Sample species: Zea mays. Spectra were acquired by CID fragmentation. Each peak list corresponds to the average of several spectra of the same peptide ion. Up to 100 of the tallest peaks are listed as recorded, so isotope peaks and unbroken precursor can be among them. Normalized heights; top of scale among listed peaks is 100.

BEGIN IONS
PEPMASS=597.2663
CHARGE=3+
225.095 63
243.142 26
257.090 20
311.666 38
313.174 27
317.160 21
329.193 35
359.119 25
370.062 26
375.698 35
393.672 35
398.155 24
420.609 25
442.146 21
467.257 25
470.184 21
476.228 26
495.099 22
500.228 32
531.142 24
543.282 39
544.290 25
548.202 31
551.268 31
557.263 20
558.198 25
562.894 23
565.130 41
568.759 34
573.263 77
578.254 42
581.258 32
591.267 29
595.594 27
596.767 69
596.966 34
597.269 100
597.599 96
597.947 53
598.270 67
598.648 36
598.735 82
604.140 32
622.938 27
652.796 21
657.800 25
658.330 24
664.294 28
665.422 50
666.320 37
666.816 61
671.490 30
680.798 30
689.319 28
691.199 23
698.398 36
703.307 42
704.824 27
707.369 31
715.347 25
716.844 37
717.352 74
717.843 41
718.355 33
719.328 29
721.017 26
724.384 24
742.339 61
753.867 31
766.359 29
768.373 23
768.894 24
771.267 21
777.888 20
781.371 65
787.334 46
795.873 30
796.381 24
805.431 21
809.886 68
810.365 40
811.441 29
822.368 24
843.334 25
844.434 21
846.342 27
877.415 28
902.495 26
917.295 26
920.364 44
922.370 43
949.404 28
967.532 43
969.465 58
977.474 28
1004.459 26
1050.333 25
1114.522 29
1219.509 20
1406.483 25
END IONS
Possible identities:
- AAVAEDLAEGC(+57.02)C(+57.02)DVGPR, 90%
Modifications: carbamidomethylation on C11 and carbamidomethylation on C12 | Elemental formula: C71H116N22O28S2 | Calculated monoisotopic mass: 1788.7771 Da | Order taken from the database: A1-A4, E5-D6, L7-E9, G10-C11, D13-V14, G15-R17
What each peak is:
* 597.269 = precursor+++
* 597.599 = precursor+++ iso1
* 920.364 = y8
* 703.307 = y6
* 543.282 = y5
* 329.193 = y3
* 591.267 = precursor-H2O+++
* 313.174 = b4
* 846.342 = y7-NH3
* 544.290 = y5 iso1
* 557.263 = b6